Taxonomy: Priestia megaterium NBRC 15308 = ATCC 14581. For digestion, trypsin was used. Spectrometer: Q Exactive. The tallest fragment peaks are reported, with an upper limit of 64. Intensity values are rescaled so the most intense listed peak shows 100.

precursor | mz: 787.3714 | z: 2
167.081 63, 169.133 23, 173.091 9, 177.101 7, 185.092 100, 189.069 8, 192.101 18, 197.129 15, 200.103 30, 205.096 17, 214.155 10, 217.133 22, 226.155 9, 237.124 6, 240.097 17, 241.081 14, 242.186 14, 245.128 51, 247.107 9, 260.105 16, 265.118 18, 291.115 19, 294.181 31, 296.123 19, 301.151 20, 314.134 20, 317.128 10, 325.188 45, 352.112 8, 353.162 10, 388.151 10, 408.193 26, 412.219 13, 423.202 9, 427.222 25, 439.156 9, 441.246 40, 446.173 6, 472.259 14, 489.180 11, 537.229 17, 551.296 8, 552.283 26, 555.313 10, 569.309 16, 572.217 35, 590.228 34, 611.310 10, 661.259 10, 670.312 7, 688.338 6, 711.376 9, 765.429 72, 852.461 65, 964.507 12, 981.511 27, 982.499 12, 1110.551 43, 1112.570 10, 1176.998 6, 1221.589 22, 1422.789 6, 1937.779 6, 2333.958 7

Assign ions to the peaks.
y2 +FK at 294.18, y3 +F at 441.25, y4 +Q at 569.31, y6 +PV at 765.43, y7 +S at 852.46, y8 +E at 981.51, y9 +E at 1110.55, b2 +FG at 205.10, y4-H2O at 551.30, y4-NH3 at 552.28, y10-NH3 at 1221.59, a2 at 177.10, int. ESP-H2O at 296.12, int. ESP at 314.13, int. GMQ at 317.13, int. PVQ at 325.19, int. SPVQ at 412.22, int. QFF at 423.20, int. GMQE at 446.17, int. PVQF at 472.26

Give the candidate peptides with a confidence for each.
* FGMQEESPVQFFK (0.99)

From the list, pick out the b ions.
b2.

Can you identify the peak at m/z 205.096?
The annotation at m/z 205.096 is b2, which stands for the first 2 residues (FG), charge 1+.

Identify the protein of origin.
Dihydrodipicolinate synthetase family protein (BG04_5917, A0A0B6AKZ8), residues 117 to 129.